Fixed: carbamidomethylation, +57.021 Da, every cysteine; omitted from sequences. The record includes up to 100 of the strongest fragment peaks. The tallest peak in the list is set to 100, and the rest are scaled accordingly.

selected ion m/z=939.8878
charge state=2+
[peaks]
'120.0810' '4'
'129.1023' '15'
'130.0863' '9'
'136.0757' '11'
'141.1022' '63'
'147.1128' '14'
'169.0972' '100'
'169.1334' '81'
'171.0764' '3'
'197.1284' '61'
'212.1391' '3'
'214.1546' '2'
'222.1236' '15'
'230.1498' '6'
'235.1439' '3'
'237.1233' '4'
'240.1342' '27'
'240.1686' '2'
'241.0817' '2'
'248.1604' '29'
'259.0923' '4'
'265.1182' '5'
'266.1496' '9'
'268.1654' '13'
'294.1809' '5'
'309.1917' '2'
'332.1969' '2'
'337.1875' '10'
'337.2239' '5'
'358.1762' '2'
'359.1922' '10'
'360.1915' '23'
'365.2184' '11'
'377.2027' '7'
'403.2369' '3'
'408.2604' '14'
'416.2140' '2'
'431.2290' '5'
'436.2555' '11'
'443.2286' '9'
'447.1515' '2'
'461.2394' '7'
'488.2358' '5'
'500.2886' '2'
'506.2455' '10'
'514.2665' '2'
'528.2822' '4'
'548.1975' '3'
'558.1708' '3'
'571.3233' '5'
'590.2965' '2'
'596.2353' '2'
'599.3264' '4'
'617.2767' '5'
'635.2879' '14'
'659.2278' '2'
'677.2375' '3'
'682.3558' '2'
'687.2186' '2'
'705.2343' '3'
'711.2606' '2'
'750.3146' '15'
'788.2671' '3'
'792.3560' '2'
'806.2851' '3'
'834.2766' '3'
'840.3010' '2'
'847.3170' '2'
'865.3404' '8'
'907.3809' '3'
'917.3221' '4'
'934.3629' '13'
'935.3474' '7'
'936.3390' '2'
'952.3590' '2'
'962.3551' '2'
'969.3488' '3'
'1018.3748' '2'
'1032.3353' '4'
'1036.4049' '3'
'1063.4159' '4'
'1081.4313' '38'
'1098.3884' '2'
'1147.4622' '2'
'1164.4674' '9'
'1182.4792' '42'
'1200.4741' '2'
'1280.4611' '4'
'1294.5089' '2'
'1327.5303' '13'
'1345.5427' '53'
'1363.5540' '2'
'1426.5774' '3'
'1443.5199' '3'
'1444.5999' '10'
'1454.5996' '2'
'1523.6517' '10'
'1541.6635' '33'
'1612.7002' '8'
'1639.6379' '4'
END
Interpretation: APAPVYTFS(ph)DDEEETK
Posterior probability: 0.98
Calculated monoisotopic mass: 1877.7608 Da
Matched intensity: 83%
Bonds covered: 13 of 15
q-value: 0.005
Annotation: 147.1128 [y1]; 248.1604 [y2]; 377.2027 [y3]; 506.2455 [y4]; 635.2879 [y5]; 750.3146 [y6]; 865.3404 [y7]; 1032.3353 [y8]; 1280.4611 [y10]; 1443.5199 [y11]; 1639.6379 [y13]; 169.0972 [b2]; 240.1342 [b3]; 337.1875 [b4]; 436.2555 [b5]; 129.1023 [y1-18]; 130.0863 [y1-17]; 230.1498 [y2-18]; 359.1922 [y3-18]; 488.2358 [y4-18]; 617.2767 [y5-18]; 934.3629 [y8-98]; 1081.4313 [y9-98]; 1182.4792 [y10-98]; 1345.5427 [y11-98]; 1444.5999 [y12-98]; 1541.6635 [y13-98]; 1612.7002 [y14-98]; 222.1236 [b3-18]; 682.3558 [b7-18]; 141.1022 [a2]; 212.1391 [a3]; 309.1917 [a4]; 408.2604 [a5]; 169.1334 [internal PV-28]; 197.1284 [internal PV]; 237.1233 [internal YT-28]; 241.0817 [internal EE-18]; 259.0923 [internal EE]; 265.1182 [internal YT]; 266.1496 [internal PAP]; 268.1654 [internal APV]; 360.1915 [internal PVY]; 365.2184 [internal PAPV]; 431.2290 [internal APVY]; 461.2394 [internal PVYT]; 528.2822 [internal PAPVY]; 120.0810 [Imm-F]; 136.0757 [Imm-Y]

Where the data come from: Species listed for the study: Spodoptera frugiperda and Trichoplusia ni. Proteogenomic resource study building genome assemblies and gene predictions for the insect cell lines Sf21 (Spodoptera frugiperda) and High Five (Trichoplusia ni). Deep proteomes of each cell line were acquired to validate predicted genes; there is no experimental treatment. Conditions of this sample: strain: Sf21; material: cells; extract: tryptic peptides, high pH reversed-phase prefractionated; method: MaxQuant Andromeda peak list, HCD FTMS. Digestion protease: trypsin. Peaks come from MaxQuant's processed lists, in which most multiply charged fragments are given as 1+.